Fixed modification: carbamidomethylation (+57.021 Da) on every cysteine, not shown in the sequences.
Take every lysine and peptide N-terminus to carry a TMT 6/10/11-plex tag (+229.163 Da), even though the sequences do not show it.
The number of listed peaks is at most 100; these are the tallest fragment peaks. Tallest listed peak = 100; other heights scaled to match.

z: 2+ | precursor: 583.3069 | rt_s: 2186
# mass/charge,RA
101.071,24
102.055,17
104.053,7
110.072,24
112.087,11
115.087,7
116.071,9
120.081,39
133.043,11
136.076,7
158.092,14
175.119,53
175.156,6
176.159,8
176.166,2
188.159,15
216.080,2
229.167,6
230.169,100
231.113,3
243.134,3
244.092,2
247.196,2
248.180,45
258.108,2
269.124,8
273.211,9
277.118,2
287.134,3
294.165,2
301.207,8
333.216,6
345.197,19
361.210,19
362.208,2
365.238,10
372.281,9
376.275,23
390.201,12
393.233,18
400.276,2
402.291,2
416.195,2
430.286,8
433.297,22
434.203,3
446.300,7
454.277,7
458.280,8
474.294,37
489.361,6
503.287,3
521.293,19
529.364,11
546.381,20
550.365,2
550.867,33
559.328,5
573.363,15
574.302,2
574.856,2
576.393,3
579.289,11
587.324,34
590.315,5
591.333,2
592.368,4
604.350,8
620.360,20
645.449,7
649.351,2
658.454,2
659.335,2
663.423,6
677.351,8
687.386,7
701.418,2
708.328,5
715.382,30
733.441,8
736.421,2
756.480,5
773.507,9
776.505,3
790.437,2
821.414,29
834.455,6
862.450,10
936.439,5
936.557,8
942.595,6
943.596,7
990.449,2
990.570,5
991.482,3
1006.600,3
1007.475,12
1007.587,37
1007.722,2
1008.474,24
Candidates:
1. DLEQFER	high, 99%
Modifications: only the fixed ones
Calculated monoisotopic mass: 1164.5978 Da
Precursor error: +1.2 ppm
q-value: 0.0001
Protein: Dynamin-binding protein (DNMBP, Q6XZF7)
Order taken from the database: none
Peak annotations:
101.071,imm. Q
102.055,imm. E
112.087,imm. R-17
120.081,imm. F
158.092,y1-17
175.119,y1
230.169,cleaved tag
287.134,y2-17
345.197,b1
430.286,a2
434.203,y3-17
458.280,b2
559.328,a3
574.302,precursor-18^2+
579.289,y4
587.324,b3
687.386,a4
708.328,y5
715.382,b4
821.414,y6
834.455,a5
862.450,b5

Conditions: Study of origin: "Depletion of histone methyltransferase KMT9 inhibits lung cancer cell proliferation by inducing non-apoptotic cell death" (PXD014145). The sample under study is from Homo sapiens. Sample conditions: strain: A549; material: cells; time: 3 days after transfection; medium: DMEM with 10% fetal calf serum; mixed conditions: siControl and siKMT9alpha knock-down, 4 replicates each. The digestion used trypsin. The spectra come from Q Exactive, and fragmentation was by HCD.